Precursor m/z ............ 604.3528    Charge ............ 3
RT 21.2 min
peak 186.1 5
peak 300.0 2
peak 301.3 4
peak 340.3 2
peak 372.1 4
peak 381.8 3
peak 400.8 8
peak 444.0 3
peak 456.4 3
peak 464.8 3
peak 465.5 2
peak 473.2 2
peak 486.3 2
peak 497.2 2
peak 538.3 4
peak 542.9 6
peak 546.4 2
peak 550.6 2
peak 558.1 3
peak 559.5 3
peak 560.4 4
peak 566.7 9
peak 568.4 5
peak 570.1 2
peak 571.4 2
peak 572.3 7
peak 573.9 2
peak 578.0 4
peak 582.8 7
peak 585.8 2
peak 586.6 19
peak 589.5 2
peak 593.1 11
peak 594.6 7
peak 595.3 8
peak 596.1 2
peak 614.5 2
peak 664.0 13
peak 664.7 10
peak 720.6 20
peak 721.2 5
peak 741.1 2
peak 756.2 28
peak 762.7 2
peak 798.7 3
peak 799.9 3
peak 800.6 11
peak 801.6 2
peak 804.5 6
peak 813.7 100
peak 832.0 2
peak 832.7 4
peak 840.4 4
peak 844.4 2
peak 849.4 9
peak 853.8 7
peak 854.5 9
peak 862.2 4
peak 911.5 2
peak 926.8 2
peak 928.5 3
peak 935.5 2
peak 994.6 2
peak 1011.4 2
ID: NADAIVNGKKPVSSLGIK (secure)
Modifications: none
Formula: C79H139N23O25
Theoretical neutral mass: 1810.0312 Da
Share of listed intensity explained: 56%
Bonds covered: 7 of 17
Protein: Oligopeptide ABC transporter, substrate binding protein (oppA, F9UN51)
Protein's organism: Lactiplantibacillus plantarum
Peak assignments:
- b(2), 186.1
- b(3), 301.3
- y(17)³⁺, 566.7
- y(6)-H2O, 586.6
- b(12)-H2O²⁺, 595.3
- y(13)²⁺, 664.0
- y(14)²⁺, 720.6
- y(15)²⁺, 756.2
- y(8), 800.6
- y(8) 13C, 801.6
- y(16)²⁺, 813.7
- y(17)²⁺, 849.4
- y(9), 928.5

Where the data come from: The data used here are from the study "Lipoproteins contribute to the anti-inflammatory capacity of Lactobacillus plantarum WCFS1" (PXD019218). The sample was prepared from Lactiplantibacillus plantarum WCFS1. Sample details: strain: WCFS1; material: culture supernatant proteins; medium: chemically defined medium; extract: TCA precipitation, SDS-PAGE gel slices; genotype: lgt deletion mutant; fraction: gel slice 2. The proteins were cleaved with trypsin. The spectra come from LTQ Orbitrap, and fragmentation was by CID. The fragment scans are low resolution (about ±0.5 m/z).